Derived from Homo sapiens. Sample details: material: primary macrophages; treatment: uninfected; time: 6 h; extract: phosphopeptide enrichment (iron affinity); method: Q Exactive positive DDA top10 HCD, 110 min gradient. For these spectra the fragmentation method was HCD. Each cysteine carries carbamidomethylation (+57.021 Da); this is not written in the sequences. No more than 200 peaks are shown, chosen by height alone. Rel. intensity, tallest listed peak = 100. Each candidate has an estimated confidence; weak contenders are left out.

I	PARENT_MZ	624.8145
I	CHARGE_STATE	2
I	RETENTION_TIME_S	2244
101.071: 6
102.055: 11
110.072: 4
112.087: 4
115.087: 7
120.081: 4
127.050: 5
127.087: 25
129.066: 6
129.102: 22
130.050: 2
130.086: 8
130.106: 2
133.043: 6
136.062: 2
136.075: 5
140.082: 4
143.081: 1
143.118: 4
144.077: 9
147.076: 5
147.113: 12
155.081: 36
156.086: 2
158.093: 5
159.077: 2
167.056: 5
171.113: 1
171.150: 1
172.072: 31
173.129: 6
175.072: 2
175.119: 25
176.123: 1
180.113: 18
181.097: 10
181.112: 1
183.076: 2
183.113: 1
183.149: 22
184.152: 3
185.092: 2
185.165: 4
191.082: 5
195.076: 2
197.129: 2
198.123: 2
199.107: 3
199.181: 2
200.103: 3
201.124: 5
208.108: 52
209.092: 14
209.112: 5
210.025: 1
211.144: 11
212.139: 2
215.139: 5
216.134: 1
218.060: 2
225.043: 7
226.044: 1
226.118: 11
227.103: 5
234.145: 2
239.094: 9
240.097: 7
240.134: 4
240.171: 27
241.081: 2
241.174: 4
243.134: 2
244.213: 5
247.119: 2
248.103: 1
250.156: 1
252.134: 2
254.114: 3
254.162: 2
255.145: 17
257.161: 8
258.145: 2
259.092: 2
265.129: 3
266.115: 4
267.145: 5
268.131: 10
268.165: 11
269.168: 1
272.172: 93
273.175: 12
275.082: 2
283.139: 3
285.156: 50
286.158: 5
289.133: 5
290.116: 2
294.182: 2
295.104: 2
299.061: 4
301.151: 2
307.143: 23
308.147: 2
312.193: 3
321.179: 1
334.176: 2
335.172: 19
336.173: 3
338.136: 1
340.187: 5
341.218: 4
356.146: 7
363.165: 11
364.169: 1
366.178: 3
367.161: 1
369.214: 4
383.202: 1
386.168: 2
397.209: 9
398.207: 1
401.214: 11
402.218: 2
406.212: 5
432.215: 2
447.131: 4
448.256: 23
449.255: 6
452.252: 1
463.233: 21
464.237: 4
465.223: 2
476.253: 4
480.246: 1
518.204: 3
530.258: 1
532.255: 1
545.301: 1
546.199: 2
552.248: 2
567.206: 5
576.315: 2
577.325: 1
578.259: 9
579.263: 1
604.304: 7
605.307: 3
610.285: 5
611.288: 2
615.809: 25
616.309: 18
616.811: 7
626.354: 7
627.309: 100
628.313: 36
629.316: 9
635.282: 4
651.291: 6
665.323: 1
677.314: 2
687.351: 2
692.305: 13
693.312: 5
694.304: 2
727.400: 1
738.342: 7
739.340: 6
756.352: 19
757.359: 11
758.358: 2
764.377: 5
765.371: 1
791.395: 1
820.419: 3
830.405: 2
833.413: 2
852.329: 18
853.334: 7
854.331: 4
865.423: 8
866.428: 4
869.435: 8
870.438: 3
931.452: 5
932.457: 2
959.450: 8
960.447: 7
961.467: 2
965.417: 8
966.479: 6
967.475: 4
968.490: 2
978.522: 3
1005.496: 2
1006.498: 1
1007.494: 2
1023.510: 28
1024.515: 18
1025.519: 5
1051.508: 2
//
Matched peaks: 101.071 [a1] | 102.055 [immonium E] | 112.087 [immonium R-NH3] | 127.087 [internal PG-CO] | 155.081 [internal PG] | 156.086 [internal PG M+1] | 158.093 [y1-NH3] | 175.119 [y1] | 176.123 [y1 M+1] | 183.149 [internal PL-CO] | 184.152 [internal PL-CO M+1] | 198.123 [a2] | 199.107 [internal EP-CO] | 208.108 [b2-H2O] | 209.092 [b2-NH3] | 209.112 [b2-H2O M+1] | 211.144 [internal PL] | 215.139 [internal LE-CO] | 226.118 [b2] | 227.103 [internal EP] | 241.081 [internal EE-H2O] | 243.134 [internal LE] | 252.134 [internal PGP] | 254.162 [y2-H2O] | 255.145 [a3] | 259.092 [internal EE] | 265.129 [b3-H2O] | 266.115 [b3-NH3] | 268.165 [internal GPL] | 269.168 [internal GPL M+1] | 272.172 [y2] | 273.175 [y2 M+1] | 283.139 [b3] | 338.136 [internal EPE-H2O] | 340.187 [internal PLE] | 356.146 [internal EPE] | 363.165 [b4-NH3] | 364.169 [b4-NH3 M+1] | 383.202 [y3-H2O] | 397.209 [internal GPLE] | 401.214 [y3] | 402.218 [y3 M+1] | 476.253 [b5-NH3] | 530.258 [y4] | 604.304 [b6-H2O] | 605.307 [b6-H2O M+1] | 610.285 [y5-NH3] | 611.288 [y5-NH3 M+1] | 615.809 [p-H2O(2+)] | 616.309 [p-H2O(2+) M+1] | 616.811 [p-H2O(2+) M+2] | 627.309 [y5] | 628.313 [y5 M+1] | 629.316 [y5 M+2] | 738.342 [y6-H2O] | 739.340 [y6-H2O M+1] | 756.352 [y6] | 757.359 [y6 M+1] | 758.358 [y6 M+2] | 830.405 [b8-H2O] | 869.435 [y7] | 870.438 [y7 M+1] | 959.450 [b9-H2O] | 960.447 [b9-H2O M+1] | 966.479 [y8] | 967.475 [y8 M+1] | 1005.496 [y9-H2O] | 1006.498 [y9-H2O M+1] | 1007.494 [y9-H2O M+2] | 1023.510 [y9] | 1024.515 [y9 M+1] | 1025.519 [y9 M+2]
Best match: QPGPLEPEEPR (near certain)
Molecular formula: C54H85N15O19 | Explained intensity: 54% | Bonds covered: 9 of 10 | Species: Homo sapiens | Residues the ladder does not order: Q1-P2